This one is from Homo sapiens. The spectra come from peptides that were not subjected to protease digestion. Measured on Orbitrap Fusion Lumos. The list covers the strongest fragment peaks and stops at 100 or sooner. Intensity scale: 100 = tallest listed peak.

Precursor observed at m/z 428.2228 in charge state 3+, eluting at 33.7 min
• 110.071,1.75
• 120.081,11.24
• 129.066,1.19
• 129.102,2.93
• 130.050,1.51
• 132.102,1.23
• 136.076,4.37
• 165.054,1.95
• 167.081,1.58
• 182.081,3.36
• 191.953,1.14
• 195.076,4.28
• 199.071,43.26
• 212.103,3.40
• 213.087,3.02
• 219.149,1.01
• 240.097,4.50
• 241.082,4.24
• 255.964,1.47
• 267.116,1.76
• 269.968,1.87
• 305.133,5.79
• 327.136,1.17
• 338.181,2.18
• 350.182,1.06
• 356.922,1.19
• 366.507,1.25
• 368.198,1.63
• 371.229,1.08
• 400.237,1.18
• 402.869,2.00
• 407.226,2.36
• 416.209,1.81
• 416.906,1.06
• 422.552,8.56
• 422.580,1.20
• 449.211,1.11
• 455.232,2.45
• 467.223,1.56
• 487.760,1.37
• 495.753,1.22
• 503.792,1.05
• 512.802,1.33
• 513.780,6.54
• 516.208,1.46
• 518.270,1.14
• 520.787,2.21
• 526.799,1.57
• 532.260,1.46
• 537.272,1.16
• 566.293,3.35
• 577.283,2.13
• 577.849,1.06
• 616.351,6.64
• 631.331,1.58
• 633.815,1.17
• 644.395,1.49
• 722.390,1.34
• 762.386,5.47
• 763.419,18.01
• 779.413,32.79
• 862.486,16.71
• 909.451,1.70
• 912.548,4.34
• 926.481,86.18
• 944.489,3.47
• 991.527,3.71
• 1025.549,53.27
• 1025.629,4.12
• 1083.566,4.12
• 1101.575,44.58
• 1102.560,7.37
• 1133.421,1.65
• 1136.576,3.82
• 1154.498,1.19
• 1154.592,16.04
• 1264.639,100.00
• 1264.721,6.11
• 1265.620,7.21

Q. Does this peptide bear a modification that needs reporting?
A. None to report.

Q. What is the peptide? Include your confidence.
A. {"QEVFGRVERY": 0.99}

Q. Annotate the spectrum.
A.
120.081 → immonium F
136.076 → immonium Y
182.081 → y1
240.097 → b2-H2O
241.082 → b2-NH3
338.181 → y2
350.182 → b6-H2O++
449.211 → y3-H2O
455.232 → y7-NH3++
467.223 → y3
566.293 → y4
722.390 → y5
762.386 → y6-NH3
779.413 → y6
909.451 → y7-NH3
926.481 → y7
1025.549 → y8
1083.566 → b9-H2O
1101.575 → b9
1136.576 → y9-H2O
1154.592 → y9

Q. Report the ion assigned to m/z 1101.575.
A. m/z 1101.575 is identified as b9, representing the first 9 residues (QEVFGRVER), charge 1+.

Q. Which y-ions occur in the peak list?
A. y1, y2, y3, y4, y5, y6, y7, y8 and y9.

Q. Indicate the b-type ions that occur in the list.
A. b9.

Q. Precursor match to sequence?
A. Theory gives m/z 428.2228; the error is then 0.0 ppm.